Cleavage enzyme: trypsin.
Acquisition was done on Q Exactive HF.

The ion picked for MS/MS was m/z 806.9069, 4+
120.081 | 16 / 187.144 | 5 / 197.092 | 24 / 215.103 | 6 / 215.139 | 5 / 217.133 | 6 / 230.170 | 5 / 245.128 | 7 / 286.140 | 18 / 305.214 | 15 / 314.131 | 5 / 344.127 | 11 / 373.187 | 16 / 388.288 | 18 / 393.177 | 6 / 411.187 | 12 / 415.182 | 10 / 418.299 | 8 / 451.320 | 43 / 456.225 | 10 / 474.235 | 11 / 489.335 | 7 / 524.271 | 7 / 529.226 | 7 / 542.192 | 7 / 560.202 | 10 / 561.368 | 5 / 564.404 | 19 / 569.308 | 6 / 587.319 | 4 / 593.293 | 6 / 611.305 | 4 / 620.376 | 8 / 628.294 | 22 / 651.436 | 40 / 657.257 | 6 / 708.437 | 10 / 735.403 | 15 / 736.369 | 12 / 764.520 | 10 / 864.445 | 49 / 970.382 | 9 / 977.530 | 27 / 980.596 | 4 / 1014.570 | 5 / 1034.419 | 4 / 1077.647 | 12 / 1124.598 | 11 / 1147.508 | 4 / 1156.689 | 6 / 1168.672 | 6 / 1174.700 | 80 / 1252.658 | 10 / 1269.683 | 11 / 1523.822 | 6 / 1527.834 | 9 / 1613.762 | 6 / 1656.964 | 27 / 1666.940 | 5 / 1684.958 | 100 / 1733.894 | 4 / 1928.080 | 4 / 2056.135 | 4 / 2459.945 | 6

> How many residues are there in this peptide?
26 residues.

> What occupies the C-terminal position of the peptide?
K (lysine).

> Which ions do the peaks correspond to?
y1 +K[TMTpro] (451.32); y2 +L (564.40); y3 +S (651.44); y4 +I (764.52); y6 +SE (980.60); y7 +P (1077.65); y8 +P (1174.70); y13 (1733.89); b2 +[Acetyl]-TA (215.10); b3 +A (286.14); b4 +E (415.18); b5 +N (529.23); b6 +V (628.29); y8-H2O (1156.69); b2-H2O (197.09); b9-H2O (1034.42); b10-H2O (1147.51); int. PMD (344.13); int. SEPP (411.19); int. PPSEI (524.27); int. PMDSE (560.20); int. PPSEIS (611.31); int. PMDSEP (657.26); tag ion (305.21)

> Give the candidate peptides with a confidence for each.
[Acetyl]-TAAENVC[Carbamidomethyl]YTLINVPMDSEPPSEISLK[TMTpro]
ID confidence: very high
Lower-ranked matches: none

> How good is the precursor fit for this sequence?
Theory gives m/z 806.9061; the error is then +1.0 ppm.

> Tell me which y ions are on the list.
y1, y2, y3, y4, y6, y7, y8 and y13.

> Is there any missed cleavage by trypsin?
None were missed.